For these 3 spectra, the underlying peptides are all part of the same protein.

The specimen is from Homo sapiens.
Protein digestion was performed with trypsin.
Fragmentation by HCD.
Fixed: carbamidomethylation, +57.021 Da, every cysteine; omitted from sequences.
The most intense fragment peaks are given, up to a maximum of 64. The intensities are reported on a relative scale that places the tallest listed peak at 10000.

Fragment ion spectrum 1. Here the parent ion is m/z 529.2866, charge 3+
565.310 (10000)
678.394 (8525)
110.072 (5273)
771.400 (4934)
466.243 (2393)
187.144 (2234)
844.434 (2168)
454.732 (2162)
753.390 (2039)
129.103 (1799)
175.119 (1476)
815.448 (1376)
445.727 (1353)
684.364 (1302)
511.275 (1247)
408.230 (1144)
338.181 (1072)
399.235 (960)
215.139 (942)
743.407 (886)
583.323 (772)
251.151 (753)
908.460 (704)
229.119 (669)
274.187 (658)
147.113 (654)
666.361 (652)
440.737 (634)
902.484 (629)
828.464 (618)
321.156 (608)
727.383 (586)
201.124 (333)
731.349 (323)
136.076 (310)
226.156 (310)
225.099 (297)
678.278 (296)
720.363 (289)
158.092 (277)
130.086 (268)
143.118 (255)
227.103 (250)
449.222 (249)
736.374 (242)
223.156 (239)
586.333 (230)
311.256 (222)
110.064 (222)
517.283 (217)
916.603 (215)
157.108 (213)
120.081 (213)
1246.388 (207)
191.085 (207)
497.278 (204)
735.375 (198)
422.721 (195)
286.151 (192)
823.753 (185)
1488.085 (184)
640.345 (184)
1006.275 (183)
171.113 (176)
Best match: RELPSTSHLVQYR [99%]
Peak assignments:
ion	m/z
imm(H)	110.07
imm(Y)	136.08
y_1-H2O	157.11
y_1-NH3	158.09
y_1	175.12
internal HL-CO	223.16
internal SH	225.10
internal HL	251.15
b_2	286.15
y_2-NH3	321.16
y_2	338.18
b_3	399.24
y_6²⁺	408.23
b_8-H2O²⁺	445.73
b_8²⁺	454.73
y_3	466.24
b_9²⁺	511.28
y_4	565.31
b_5	583.32
b_6-H2O	666.36
y_5	678.39
b_6	684.36
a_7	743.41
b_7-H2O	753.39
b_7	771.40
y_6	815.45
y_7	902.48
b_8	908.46

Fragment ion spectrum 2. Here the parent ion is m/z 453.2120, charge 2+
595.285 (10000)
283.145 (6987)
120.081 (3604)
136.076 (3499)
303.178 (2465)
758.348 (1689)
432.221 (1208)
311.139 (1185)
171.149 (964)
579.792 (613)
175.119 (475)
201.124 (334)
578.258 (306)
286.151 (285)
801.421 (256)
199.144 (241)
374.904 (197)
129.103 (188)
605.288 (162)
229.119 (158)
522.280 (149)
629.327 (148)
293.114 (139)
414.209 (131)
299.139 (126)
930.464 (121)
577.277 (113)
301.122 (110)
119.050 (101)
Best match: FYYEQR [99%]
Peak assignments:
ion	m/z
imm(F)	120.08
imm(Y)	136.08
y_1	175.12
a_2	283.15
y_2-NH3	286.15
internal YE	293.11
y_2	303.18
b_2	311.14
y_3-H2O	414.21
y_3	432.22
y_4-H2O	577.28
y_4-NH3	578.26
y_4	595.29
y_5	758.35

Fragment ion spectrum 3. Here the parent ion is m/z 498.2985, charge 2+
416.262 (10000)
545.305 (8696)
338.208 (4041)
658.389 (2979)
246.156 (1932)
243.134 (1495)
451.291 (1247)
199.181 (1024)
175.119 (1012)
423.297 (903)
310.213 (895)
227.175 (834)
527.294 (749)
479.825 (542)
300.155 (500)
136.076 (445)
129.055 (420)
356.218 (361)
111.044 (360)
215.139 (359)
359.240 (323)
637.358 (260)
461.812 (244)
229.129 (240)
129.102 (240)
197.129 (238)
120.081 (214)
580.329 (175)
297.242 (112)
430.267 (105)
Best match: [Gln->pyro-Glu]-QLLLEGLAR [99%]
Peak assignments:
ion	m/z
y_1	175.12
a_2	197.13
internal LL-CO	199.18
internal LE-CO	215.14
internal LL	227.18
y_2-NH3	229.13
internal LE	243.13
y_2	246.16
internal LEG	300.16
a_3	310.21
b_3	338.21
internal LLE	356.22
y_3	359.24
y_4	416.26
a_4	423.30
b_4	451.29
y_5-H2O	527.29
y_5	545.31
b_5	580.33
b_6	637.36
y_6	658.39

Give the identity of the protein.
Protein SFI1 homolog (SFI1, A8K8P3).

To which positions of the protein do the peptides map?
RELPSTSHLVQYR (60-72), FYYEQR (114-119), QLLLEGLAR (785-793).

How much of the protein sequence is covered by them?
The protein has 1242 residues and they cover 28 of them (2%).